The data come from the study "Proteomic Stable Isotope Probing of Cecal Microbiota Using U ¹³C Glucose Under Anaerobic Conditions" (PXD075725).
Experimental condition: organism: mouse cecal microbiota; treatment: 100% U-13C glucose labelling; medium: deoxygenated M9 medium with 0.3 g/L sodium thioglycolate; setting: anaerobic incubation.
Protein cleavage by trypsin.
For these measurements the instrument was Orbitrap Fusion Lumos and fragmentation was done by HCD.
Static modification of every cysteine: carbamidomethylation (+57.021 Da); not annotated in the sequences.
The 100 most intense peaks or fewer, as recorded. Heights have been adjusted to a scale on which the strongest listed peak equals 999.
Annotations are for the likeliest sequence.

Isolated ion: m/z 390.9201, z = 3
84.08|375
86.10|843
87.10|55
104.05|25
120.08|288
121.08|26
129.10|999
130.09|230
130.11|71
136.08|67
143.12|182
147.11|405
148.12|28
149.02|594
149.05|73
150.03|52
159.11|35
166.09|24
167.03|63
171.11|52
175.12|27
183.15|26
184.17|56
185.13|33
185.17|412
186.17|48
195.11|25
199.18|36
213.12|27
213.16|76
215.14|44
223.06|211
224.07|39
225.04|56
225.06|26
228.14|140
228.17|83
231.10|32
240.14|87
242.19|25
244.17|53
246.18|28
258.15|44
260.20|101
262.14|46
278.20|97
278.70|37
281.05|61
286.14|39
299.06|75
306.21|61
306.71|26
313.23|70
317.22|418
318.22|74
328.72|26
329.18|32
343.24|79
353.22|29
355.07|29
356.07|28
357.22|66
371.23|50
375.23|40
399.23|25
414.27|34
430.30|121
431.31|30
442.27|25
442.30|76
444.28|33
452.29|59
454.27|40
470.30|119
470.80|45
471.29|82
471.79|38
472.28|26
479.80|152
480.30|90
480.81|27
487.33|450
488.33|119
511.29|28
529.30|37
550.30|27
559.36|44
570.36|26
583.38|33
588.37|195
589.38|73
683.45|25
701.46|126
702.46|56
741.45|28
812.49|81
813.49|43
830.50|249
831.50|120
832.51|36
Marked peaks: y1 +K = 147.11; y2 +L = 260.20; y3 +G = 317.22; y3(2+) = 159.11; y4 +L = 430.30; y5 +G = 487.33; y5(2+) = 244.17; y6 +T = 588.37; y7 +L = 701.46; y8 +E = 830.50; y9(2+) +K = 479.80; b2 +LV = 213.16; b4 +KE = 470.30; b5 +L = 583.38; b7 +TG = 741.45; b7(2+) = 371.23; y1-H2O = 129.10; y1-NH3 = 130.09; y2-H2O = 242.19; y6-H2O = 570.36; y7-H2O = 683.45; y8-H2O = 812.49; y9-NH3(2+) = 471.29; b4-H2O = 452.29; a2 = 185.17; a4 = 442.30; int(GL-CO) = 143.12; int(GL) = 171.11; int(LT) = 215.14; int(GLG) = 228.14; int(VK) = 228.17; int(KE-H2O) = 240.14; int(KE) = 258.15; int(TGLG) = 329.18; int(VKE) = 357.22; int(KELT) = 472.28; immonium K-NH3 = 84.08; immonium L/I = 86.10; immonium L/I 13C = 87.10; y1-H2O 13C = 130.11; y1 13C = 148.12; a2 13C = 186.17; y3 13C = 318.22; y4 13C = 431.31; y9-NH3(2+) 13C = 471.79; y9(2+) 13C = 480.30; y9(2+) 13C2 = 480.81; y5 13C = 488.33; y6 13C = 589.38; y7 13C = 702.46; y8-H2O 13C = 813.49; y8 13C = 831.50; y8 13C2 = 832.51
Top hit: LVKELTGLGLK
ID confidence: 99%
Could also be: n/a
Calculated monoisotopic mass: 1169.7384 Da
Share of listed intensity explained: 72%
Backbone bonds with an ion: 9 of 10
Measured neutral mass: 1169.738 Da